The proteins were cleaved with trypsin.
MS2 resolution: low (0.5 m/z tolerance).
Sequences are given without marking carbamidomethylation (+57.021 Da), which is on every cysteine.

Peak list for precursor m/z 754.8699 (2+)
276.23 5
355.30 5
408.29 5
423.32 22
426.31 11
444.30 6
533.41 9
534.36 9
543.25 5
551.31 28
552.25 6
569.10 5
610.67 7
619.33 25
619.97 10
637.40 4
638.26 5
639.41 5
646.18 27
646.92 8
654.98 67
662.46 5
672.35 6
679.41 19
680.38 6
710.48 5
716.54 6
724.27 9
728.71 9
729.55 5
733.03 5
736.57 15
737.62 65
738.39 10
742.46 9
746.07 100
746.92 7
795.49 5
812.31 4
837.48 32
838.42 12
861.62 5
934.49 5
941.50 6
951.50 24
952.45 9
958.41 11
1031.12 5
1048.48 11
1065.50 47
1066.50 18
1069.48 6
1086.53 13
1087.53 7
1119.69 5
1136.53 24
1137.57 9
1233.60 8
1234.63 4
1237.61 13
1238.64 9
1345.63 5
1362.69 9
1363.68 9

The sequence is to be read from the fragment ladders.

A precursor at m/z 754.8699 with charge 2+ means a neutral mass of 1507.725 Da.

y ladder from the C-terminus, baseline water + proton = 19.018:
y2 276.23: +257.21 = a gap that could be A + W, or C(+57.02) + P, or E + K/Q, or R + T
y3 423.32: +147.09 = F
y4 551.31: +127.99 = K/Q
y5 679.41: +128.10 = K/Q
y7 837.48: +158.07 = a gap that could be A + S, or G + T
y8 951.50: +114.02 = N
y9 1065.50: +114.00 = N
y10 1136.53: +71.03 = A
y11 1237.61: +101.08 = T
Subtracting the last y ion from MH+: 271.12 = a gap that could be D + R

b-ion series, N-terminus onward, starting at 1.007 (a proton):
b? 444.30: +443.29 = a stretch of undetermined residues
b? 672.35: +228.05 = a gap that could be D + L/I, or E + V, or M + P, or N + N
b? 958.41: +286.06 = a stretch of undetermined residues
b? 1086.53: +128.12 = K/Q
b? 1233.60: +147.07 = F
b? 1362.69: +129.09 = E
What remains between the final b ion and the whole peptide (MH+, less water)? 128.03 = K/Q

Combined: <271.12>TANN<158.07>(K/Q)(K/Q)FE(K/Q). These steps give only the mass of each gap.

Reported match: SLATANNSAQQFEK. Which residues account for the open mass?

Gap 271.12 -> SLA (271.153)
Gap 158.07 -> SA (158.069)
Calculated mass 1507.727 Da; observed 1507.725 Da.

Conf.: 99%
Explained peaks:
  276.23 y2
  355.30 b4-H2O
  423.32 y3
  426.31 b5-H2O
  444.30 b5
  533.41 y9^2
  551.31 y4
  552.25 y4 iso1
  619.33 y11^2
  654.98 y12^2
  672.35 b7
  679.41 y5
  680.38 y5 iso1
  742.46 b8-NH3
  746.07 prec-H2O^2
  837.48 y7
  838.42 y7 iso1
  934.49 y8-NH3
  941.50 b10-NH3
  951.50 y8
  952.45 y8 iso1
  958.41 b10
  1048.48 y9-NH3
  1065.50 y9
  1066.50 y9 iso1
  1069.48 b11-NH3
  1086.53 b11
  1087.53 b11 iso1
  1136.53 y10
  1137.57 y10 iso1
  1233.60 b12
  1234.63 b12 iso1
  1237.61 y11
  1238.64 y11 iso1
  1345.63 b13-NH3
  1362.69 b13